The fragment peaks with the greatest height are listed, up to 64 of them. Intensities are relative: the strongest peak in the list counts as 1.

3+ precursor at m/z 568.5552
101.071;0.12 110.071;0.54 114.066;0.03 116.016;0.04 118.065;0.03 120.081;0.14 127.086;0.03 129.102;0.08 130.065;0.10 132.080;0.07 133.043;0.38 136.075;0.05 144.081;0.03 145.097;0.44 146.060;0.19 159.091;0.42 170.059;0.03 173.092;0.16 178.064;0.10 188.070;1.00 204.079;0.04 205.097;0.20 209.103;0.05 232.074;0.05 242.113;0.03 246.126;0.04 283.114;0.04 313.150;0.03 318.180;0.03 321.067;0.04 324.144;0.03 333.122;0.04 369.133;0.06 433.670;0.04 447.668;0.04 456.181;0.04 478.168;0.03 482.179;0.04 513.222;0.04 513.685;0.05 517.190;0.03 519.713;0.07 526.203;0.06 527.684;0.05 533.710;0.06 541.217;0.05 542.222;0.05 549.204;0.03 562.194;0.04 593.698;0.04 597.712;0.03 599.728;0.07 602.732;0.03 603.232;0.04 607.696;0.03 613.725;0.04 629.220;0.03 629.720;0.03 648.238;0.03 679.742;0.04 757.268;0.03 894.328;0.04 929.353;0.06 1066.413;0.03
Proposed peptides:
#1 TAC[Carbamidomethyl]AHWSDHC[Carbamidomethyl]C[Carbamidomethyl]LW [0.95]
Modified residues: carbamidomethylation on C3, carbamidomethylation on C10 and carbamidomethylation on C11; Explained intensity: 44%; Bonds covered: 8 of 12; Taxon: Rattus norvegicus
Ion assignments: 110.071 is imm(H); 145.097 is a2; 159.091 is imm(W); 133.043 is imm(C(cam)); 205.097 is y1; 173.092 is b2; 929.353 is b8; 369.133 is internal-C[Carbamidomethyl]AH; 526.203 is internal-HWSD; 533.710 is b9²⁺; 541.217 is b5; 333.122 is b3; 513.222 is a5; 613.725 is b10²⁺; 318.180 is y2; 1066.413 is b9

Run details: Source organism: Rattus norvegicus. The proteins were cleaved with trypsin.